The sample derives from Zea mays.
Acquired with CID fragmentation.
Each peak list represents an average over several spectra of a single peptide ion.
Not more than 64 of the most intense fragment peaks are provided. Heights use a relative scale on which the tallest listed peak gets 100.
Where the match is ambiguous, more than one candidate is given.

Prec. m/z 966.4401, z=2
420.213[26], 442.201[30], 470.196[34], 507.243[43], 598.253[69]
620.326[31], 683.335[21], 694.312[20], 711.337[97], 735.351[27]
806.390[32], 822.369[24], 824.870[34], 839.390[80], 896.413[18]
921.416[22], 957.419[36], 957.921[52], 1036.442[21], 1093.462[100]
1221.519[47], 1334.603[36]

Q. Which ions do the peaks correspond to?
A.
* 1093.46 = y11
* 711.34 = b6
* 839.39 = b7
* 598.25 = b5
* 957.92 = precursor-NH3++
* 1221.52 = y12
* 507.24 = y5
* 1334.60 = y13
* 957.42 = precursor-H2O++
* 470.20 = b4
* 824.87 = y15++
* 806.39 = y8
* 620.33 = y6
* 442.20 = a4
* 735.35 = y7
* 420.21 = y4
* 822.37 = b7-NH3
* 921.42 = y9
* 1036.44 = y10
* 683.34 = a6
* 694.31 = b6-NH3
* 896.41 = b8

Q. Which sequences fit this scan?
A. GPEWQLQGDDADLSSSAR 99%

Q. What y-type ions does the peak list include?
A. y4, y5, y6, y7, y8, y9, y10, y11, y12, y13 and y15.

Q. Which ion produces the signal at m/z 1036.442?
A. Ion y10 is the peak at m/z 1036.442: the last 10 residues (DDADLSSSAR), charge 1+.